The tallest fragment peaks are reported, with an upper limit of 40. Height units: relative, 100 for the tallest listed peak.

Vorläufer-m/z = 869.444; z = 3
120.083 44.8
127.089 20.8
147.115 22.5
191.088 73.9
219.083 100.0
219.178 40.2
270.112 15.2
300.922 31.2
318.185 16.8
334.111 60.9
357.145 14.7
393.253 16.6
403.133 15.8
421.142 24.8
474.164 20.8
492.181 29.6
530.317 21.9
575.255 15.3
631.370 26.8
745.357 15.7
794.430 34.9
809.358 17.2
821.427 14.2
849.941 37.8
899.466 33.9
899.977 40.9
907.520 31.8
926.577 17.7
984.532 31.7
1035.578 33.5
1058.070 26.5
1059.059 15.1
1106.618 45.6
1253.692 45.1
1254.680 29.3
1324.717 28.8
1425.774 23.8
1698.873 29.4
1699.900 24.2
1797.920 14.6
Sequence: M[+15.9949]ADSAFGIVGSETAFAQLYTHFVK (prob. 0.90)
Modified residues: oxidation on M1 | Molecular formula: C119H176N28O36S | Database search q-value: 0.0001 | Source protein: Dihydroorotase (pyrC, A0A1D2LDK1) | Observed mass: 2605.310 Da
Annotated peaks: 120.083 (immonium F), 147.115 (y1+), 191.088 (a2+), 219.083 (b2+), 270.112 (b3-CH4SO+), 318.185 (int(FGI)), 334.111 (b3+), 357.145 (b4-CH4SO+), 393.253 (y3+), 403.133 (b4-H2O+), 421.142 (b4+), 474.164 (b5-H2O+), 492.181 (b5+), 530.317 (y4+), 575.255 (b6-CH4SO+), 631.370 (y5+), 794.430 (y6+), 809.358 (b8+), 821.427 (y14++), 849.941 (y15++), 899.466 (y16++), 907.520 (y7+), 984.532 (y18++), 1035.578 (y8+), 1058.070 (y19++), 1106.618 (y9+), 1253.692 (y10+), 1324.717 (y11+), 1425.774 (y12+), 1698.873 (y15+), 1797.920 (y16+)

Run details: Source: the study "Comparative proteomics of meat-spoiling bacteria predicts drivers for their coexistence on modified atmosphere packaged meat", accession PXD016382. The proteins underwent trypsin digestion. The instrument was Q Exactive HF-X, and the fragmentation method was HCD.